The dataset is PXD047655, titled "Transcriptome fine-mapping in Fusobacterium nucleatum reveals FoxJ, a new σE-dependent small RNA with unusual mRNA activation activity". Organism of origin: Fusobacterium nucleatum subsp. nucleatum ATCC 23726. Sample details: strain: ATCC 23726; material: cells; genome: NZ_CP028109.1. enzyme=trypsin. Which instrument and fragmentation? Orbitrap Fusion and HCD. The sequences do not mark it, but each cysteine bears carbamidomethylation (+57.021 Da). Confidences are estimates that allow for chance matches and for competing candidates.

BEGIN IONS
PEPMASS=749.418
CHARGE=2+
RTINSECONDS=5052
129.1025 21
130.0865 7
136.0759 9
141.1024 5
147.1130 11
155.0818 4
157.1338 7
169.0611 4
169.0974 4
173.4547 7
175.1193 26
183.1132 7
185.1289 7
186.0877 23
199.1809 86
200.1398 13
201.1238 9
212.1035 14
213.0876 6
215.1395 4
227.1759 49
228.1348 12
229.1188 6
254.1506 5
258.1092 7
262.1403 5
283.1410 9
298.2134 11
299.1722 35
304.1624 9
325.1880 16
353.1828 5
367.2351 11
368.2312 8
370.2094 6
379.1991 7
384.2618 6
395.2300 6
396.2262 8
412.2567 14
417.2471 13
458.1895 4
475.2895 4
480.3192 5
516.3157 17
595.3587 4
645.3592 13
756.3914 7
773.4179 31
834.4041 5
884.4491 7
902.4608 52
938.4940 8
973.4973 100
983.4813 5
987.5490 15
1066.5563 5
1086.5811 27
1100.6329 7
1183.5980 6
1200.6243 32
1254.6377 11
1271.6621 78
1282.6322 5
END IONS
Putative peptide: IIANLAEQEVLER - 99%
Intensity explained: 75%
Backbone bonds with an ion: 11 of 12
Protein match: Disulfide isomerase (HMPREF0397_0026, D5R9Z1)
Taxon: Fusobacterium nucleatum
Observed mass: 1496.821 Da
Stretches of unproven order: none
Assignments: 157.1338 -> int. IA-CO | 175.1193 -> y1 | 185.1289 -> int. IA | 186.0877 -> int. AN | 199.1809 -> a2 | 200.1398 -> int. NL-CO | 201.1238 -> int. EV-CO | 227.1759 -> b2 | 228.1348 -> int. NL | 229.1188 -> int. EV | 258.1092 -> int. EQ | 298.2134 -> b3 | 299.1722 -> int. IAN | 304.1624 -> y2 | 370.2094 -> int. ANLA | 384.2618 -> a4 | 395.2300 -> b4-NH3 | 412.2567 -> b4 | 417.2471 -> y3 | 458.1895 -> int. AEQE | 516.3157 -> y4 | 645.3592 -> y5 | 756.3914 -> y6-NH3 | 773.4179 -> y6 | 884.4491 -> y7-H2O | 902.4608 -> y7 | 973.4973 -> y8 | 1086.5811 -> y9 | 1183.5980 -> y10-NH3 | 1200.6243 -> y10 | 1254.6377 -> y11-NH3 | 1271.6621 -> y11
Probable co-eluting peptide: APNLLGLNIDEAKK, 2+, precursor 748.43. Ions: 147.1130 -> y1 | 169.0974 -> b2 | 283.1410 -> b3 | 396.2262 -> b4 | 475.2895 -> y4 | 987.5490 -> y9 | 1100.6329 -> y10